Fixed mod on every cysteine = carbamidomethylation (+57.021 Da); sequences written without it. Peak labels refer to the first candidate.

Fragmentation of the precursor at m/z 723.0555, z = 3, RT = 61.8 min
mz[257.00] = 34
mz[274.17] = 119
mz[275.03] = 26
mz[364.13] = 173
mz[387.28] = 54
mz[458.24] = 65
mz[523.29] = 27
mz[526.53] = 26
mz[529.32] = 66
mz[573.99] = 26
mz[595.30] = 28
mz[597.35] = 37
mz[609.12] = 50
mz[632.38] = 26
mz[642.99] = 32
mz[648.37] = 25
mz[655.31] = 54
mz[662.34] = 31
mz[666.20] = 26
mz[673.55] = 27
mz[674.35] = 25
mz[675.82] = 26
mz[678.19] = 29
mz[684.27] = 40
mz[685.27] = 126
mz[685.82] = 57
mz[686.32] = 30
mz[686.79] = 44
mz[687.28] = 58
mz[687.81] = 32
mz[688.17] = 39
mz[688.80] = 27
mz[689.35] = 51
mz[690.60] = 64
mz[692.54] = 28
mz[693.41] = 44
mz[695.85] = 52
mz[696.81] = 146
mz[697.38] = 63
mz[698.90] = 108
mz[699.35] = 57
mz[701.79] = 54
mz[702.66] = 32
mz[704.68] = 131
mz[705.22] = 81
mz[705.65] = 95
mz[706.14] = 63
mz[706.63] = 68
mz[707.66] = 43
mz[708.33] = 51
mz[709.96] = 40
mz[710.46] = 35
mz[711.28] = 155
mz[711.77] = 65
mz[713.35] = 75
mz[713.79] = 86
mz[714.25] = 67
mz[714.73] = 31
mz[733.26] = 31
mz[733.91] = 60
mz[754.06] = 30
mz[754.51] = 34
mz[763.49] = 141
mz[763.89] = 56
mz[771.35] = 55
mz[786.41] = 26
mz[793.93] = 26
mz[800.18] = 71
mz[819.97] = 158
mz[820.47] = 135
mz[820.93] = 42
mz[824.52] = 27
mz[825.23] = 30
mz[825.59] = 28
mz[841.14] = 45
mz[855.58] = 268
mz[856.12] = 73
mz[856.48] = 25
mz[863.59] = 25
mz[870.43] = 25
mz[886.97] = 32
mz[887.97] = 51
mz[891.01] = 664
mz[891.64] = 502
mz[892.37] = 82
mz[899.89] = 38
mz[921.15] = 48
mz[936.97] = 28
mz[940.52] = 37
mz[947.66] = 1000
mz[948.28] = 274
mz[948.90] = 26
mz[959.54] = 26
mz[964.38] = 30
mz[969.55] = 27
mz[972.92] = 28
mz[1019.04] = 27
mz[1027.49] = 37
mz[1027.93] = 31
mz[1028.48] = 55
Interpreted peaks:
  698.90 y12++
  763.49 y13++ +E
  819.97 y14++ +L
  855.58 y15++ +A
  891.01 y16++ +A
  947.66 y17++ +I
  274.17 b2 +IC
  387.28 b3 +I
  458.24 b4 +A
  529.32 b5 +A
  771.35 b7 +LE
Likeliest peptide: ICIAALESPYALNKTFEVK
Confidence in the match: 90%
Elemental formula: C99H159N23O29S; Error: +2.4 ppm; Matched intensity: 35%; Bond coverage: 6 of 18

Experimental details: The specimen is from Arabidopsis thaliana. Experimental condition: strain: Col-0; material: seedlings; time: 12 days growth; extract: Strep-Tactin affinity purification of TST-AGO1 complexes. Digestion: trypsin. Peptides were fragmented with CID and the spectra were recorded on Orbitrap Fusion. Fragments were measured at unit resolution, so match them within 0.5 m/z.